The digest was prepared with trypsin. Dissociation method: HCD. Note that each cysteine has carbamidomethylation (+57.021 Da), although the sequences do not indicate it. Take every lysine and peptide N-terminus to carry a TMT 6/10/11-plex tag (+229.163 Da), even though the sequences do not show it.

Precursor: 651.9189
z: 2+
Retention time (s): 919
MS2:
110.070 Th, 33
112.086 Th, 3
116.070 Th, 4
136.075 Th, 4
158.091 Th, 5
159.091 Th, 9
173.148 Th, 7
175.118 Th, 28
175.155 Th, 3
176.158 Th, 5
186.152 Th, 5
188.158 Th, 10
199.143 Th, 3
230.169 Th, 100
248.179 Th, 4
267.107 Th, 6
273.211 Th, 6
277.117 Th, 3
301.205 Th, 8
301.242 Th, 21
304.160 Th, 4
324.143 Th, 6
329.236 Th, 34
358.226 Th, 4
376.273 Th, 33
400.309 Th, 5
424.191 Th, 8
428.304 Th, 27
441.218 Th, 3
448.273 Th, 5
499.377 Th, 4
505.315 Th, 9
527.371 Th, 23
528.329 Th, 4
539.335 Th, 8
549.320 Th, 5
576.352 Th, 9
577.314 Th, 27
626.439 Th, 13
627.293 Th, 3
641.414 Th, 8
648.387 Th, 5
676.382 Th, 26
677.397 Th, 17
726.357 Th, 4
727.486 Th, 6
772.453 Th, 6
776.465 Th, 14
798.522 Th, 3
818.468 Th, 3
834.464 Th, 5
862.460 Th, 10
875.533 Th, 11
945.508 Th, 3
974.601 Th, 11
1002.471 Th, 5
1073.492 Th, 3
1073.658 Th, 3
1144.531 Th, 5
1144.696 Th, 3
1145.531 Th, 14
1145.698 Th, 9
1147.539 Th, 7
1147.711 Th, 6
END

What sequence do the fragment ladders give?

Precursor (2+) at m/z 651.9189: neutral mass 1301.823 Da.

In the y series, reading runs from the C-terminus and begins at water plus a proton (19.018):
y1 376.273: +357.255 = K(+229.16)
y2 505.315: +129.042 = E
y3 576.352: +71.037 = A
y4 677.397: +101.045 = T
y5 776.465: +99.068 = V
y6 875.533: +99.068 = V
y7 974.601: +99.068 = V
Step from the last y ion to MH+: 328.23 = V with the terminal +229.16

b ions: N-terminus first, starting mass one proton (1.007):
b1 329.236: +328.229 = V with the terminal +229.16
b2 428.304: +99.068 = V
b3 527.371: +99.067 = V
b4 626.439: +99.068 = V
b5 727.486: +101.047 = T
b6 798.522: +71.036 = A
Gap between the last b ion and the whole peptide (MH+, less water): 486.30 = a gap consistent with E + K(+229.16)

The matched peptide is VVVVTAEK, calculated mass 1301.832 Da.

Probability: 99%
What each peak is: 230.169 [whole tag], 301.242 [a1], 329.236 [b1], 376.273 [y1], 400.309 [a2], 428.304 [b2], 499.377 [a3], 505.315 [y2], 527.371 [b3], 576.352 [y3], 626.439 [b4], 677.397 [y4], 727.486 [b5], 776.465 [y5], 798.522 [b6], 875.533 [y6], 974.601 [y7]